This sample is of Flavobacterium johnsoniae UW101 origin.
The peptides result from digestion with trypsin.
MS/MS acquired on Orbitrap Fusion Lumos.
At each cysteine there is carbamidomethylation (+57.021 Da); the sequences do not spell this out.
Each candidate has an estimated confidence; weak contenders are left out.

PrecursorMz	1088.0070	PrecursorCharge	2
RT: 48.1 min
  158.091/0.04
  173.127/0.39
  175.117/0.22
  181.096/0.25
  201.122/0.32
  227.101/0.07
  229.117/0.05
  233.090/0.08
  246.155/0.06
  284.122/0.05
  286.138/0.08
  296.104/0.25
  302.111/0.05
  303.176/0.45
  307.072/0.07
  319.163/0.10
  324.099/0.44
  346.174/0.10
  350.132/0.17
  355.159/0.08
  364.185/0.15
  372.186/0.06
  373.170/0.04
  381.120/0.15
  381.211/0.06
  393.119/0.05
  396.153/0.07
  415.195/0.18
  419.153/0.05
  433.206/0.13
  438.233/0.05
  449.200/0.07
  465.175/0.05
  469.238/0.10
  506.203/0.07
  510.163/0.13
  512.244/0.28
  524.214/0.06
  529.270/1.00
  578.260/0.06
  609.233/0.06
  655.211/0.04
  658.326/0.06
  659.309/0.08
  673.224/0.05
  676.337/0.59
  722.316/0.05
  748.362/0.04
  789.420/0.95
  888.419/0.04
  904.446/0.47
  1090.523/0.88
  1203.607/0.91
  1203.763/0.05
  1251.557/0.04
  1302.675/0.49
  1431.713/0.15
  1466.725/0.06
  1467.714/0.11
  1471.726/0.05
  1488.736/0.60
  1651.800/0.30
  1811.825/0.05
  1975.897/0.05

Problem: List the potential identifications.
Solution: {"SIYCYGEVLWDIFPEGAR": "almost certain, 99%"}

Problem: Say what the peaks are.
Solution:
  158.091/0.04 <y1-NH3>
  173.127/0.39 <a2>
  175.117/0.22 <y1>
  181.096/0.25 <none>
  201.122/0.32 <b2>
  227.101/0.07 <internal PE>
  229.117/0.05 <internal EV>
  233.090/0.08 <none>
  246.155/0.06 <y2>
  284.122/0.05 <internal PEG>
  286.138/0.08 <internal GEV>
  296.104/0.25 <internal YC-CO>
  302.111/0.05 <internal WD>
  303.176/0.45 <y3>
  307.072/0.07 <none>
  319.163/0.10 <none>
  324.099/0.44 <internal YC>
  346.174/0.10 <b3-H2O>
  350.132/0.17 <internal YGE>
  355.159/0.08 <internal PEGA>
  364.185/0.15 <b3>
  372.186/0.06 <none>
  373.170/0.04 <none>
  381.120/0.15 <internal CYG>
  381.211/0.06 <none>
  393.119/0.05 <none>
  396.153/0.07 <none>
  415.195/0.18 <y4-NH3>
  419.153/0.05 <none>
  433.206/0.13 <none>
  438.233/0.05 <none>
  449.200/0.07 <internal YGEV>
  465.175/0.05 <none>
  469.238/0.10 <none>
  506.203/0.07 <b4-H2O>
  510.163/0.13 <internal CYGE>
  512.244/0.28 <y5-NH3>
  524.214/0.06 <b4>
  529.270/1.00 <y5>
  578.260/0.06 <none>
  609.233/0.06 <none>
  655.211/0.04 <none>
  658.326/0.06 <y6-H2O>
  659.309/0.08 <y6-NH3>
  673.224/0.05 <none>
  676.337/0.59 <y6>
  722.316/0.05 <none>
  748.362/0.04 <none>
  789.420/0.95 <y7>
  888.419/0.04 <none>
  904.446/0.47 <y8>
  1090.523/0.88 <y9>
  1203.607/0.91 <y10>
  1203.763/0.05 <none>
  1251.557/0.04 <none>
  1302.675/0.49 <y11>
  1431.713/0.15 <y12>
  1466.725/0.06 <none>
  1467.714/0.11 <none>
  1471.726/0.05 <none>
  1488.736/0.60 <y13>
  1651.800/0.30 <y14>
  1811.825/0.05 <y15>
  1975.897/0.05 <none>

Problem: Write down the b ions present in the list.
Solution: b2, b3 and b4.